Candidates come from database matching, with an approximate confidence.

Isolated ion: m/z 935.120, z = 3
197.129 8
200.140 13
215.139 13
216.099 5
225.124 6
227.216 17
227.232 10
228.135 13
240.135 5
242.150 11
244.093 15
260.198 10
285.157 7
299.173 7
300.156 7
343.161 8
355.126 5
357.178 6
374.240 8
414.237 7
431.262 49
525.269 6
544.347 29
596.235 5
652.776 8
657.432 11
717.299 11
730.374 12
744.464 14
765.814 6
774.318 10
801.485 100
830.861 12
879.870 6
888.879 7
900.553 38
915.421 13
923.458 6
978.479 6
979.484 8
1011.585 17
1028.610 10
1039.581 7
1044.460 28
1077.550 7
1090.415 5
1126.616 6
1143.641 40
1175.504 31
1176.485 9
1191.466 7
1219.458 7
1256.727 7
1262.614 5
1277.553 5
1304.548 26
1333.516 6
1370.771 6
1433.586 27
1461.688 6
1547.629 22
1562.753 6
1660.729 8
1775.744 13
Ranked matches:
1. ITNDAREDEMEENLDQVGSIIGNLK (almost certain)
Mods: none; Elemental formula: C115H191N33O46S; Intensity explained: 78%; Bonds covered: 17 of 24; Protein's organism: Danio rerio; Neutral mass: 2802.338 Da; Stretches of unproven order: I1-T2, N3-D8, L24-K25
Peak labels:
m/z 197.129: b2-H2O
m/z 200.140: int NL-CO
m/z 215.139: b2
m/z 216.099: int TN
m/z 228.135: int NL
m/z 244.093: int EN
m/z 260.198: y2
m/z 285.157: int QVG
m/z 343.161: int NLD
m/z 357.178: int ENL
m/z 374.240: y3
m/z 414.237: y4-NH3
m/z 431.262: y4
m/z 544.347: y5
m/z 652.776: b11²⁺
m/z 657.432: y6
m/z 717.299: b12²⁺
m/z 744.464: y7
m/z 765.814: b13-NH3²⁺
m/z 774.318: b13²⁺
m/z 801.485: y8
m/z 830.861: b14²⁺
m/z 879.870: b15-NH3²⁺
m/z 900.553: y9
m/z 915.421: b8
m/z 1011.585: y10-NH3
m/z 1028.610: y10
m/z 1044.460: b9
m/z 1126.616: y11-NH3
m/z 1143.641: y11
m/z 1175.504: b10
m/z 1256.727: y12
m/z 1304.548: b11
m/z 1370.771: y13
m/z 1433.586: b12
m/z 1547.629: b13
m/z 1660.729: b14
m/z 1775.744: b15

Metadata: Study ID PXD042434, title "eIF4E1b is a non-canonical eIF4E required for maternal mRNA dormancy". The sample was taken from Danio rerio. Digestion protease: trypsin. Fragmentation technique: HCD.